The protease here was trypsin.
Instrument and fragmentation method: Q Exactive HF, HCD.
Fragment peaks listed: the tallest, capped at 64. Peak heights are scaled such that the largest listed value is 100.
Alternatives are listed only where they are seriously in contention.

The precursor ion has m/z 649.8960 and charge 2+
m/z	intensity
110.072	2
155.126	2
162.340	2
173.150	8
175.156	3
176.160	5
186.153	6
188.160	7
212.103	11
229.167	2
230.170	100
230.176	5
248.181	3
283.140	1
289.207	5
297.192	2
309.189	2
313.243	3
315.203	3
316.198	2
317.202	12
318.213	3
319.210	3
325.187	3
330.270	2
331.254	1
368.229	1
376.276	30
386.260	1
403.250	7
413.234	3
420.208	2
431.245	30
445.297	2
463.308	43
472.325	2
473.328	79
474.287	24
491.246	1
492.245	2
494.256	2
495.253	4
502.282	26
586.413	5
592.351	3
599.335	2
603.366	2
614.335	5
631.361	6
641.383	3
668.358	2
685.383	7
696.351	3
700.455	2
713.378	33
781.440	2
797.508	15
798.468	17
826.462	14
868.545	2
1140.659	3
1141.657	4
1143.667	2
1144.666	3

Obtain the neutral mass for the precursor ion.
1297.777 Da, from (m/z − 1.00728) × 2.

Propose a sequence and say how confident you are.
[TMT6plex]-SNAPNIPK[TMT6plex] [99%]

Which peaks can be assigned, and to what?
{"y1": 376.276, "y2": 473.328, "y3": 586.413, "y4": 700.455, "y5": 797.508, "y6": 868.545, "b1": 317.202, "b2": 431.245, "b3": 502.282, "b4": 599.335, "b5": 713.378, "b6": 826.462, "b2-H2O": 413.234, "b5-NH3": 696.351, "a1": 289.207, "a2": 403.250, "a3": 474.287, "a5": 685.383, "a6": 798.468, "p-NH3++": 641.383, "internal PN": 212.103, "internal NAP": 283.140, "internal PNI": 325.187, "tag ion": 230.170}